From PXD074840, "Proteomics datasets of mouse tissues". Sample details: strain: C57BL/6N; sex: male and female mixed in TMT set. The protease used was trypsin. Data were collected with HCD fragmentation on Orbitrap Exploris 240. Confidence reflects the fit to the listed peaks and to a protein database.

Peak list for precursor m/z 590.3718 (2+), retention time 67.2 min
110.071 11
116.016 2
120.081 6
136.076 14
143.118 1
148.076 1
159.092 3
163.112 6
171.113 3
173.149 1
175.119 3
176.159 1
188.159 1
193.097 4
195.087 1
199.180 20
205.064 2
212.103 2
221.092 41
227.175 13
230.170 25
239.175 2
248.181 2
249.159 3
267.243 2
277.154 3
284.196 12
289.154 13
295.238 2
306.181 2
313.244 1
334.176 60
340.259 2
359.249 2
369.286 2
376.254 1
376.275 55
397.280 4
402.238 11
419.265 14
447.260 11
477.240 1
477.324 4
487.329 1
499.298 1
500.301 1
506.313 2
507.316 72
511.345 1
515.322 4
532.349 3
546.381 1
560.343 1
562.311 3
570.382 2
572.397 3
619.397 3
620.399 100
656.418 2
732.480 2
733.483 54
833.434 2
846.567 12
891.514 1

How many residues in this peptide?
Its length is 8 residues.

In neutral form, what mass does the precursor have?
1178.729 Da, from (m/z − 1.00728) × 2.

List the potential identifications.
YGLLILMK[+229.1629] (confident)

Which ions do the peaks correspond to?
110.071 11 unassigned
116.016 2 unassigned
120.081 6 unassigned
136.076 14 immonium Y
143.118 1 internal GL-CO
148.076 1 unassigned
159.092 3 unassigned
163.112 6 unassigned
171.113 3 internal GL
173.149 1 unassigned
175.119 3 unassigned
176.159 1 unassigned
188.159 1 unassigned
193.097 4 a2
195.087 1 unassigned
199.180 20 internal LL-CO
205.064 2 unassigned
212.103 2 unassigned
221.092 41 b2
227.175 13 internal LL
230.170 25 intact tag
239.175 2 unassigned
248.181 2 unassigned
249.159 3 unassigned
267.243 2 unassigned
277.154 3 unassigned
284.196 12 internal GLL
289.154 13 unassigned
295.238 2 unassigned
306.181 2 a3
313.244 1 unassigned
334.176 60 b3
340.259 2 internal LLI
359.249 2 y1-NH3
369.286 2 unassigned
376.254 1 unassigned
376.275 55 y1
397.280 4 internal GLLI
402.238 11 unassigned
419.265 14 a4
447.260 11 b4
477.240 1 unassigned
477.324 4 unassigned
487.329 1 unassigned
499.298 1 unassigned
500.301 1 unassigned
506.313 2 unassigned
507.316 72 y2
511.345 1 unassigned
515.322 4 unassigned
532.349 3 a5
546.381 1 unassigned
560.343 1 b5
562.311 3 unassigned
570.382 2 unassigned
572.397 3 unassigned
619.397 3 unassigned
620.399 100 y3
656.418 2 unassigned
732.480 2 unassigned
733.483 54 y4
833.434 2 unassigned
846.567 12 y5
891.514 1 unassigned

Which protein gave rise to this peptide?
Cytochrome P450 2E1 (Cyp2e1, Q05421), residues 310 to 317.

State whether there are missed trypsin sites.
The peptide contains none.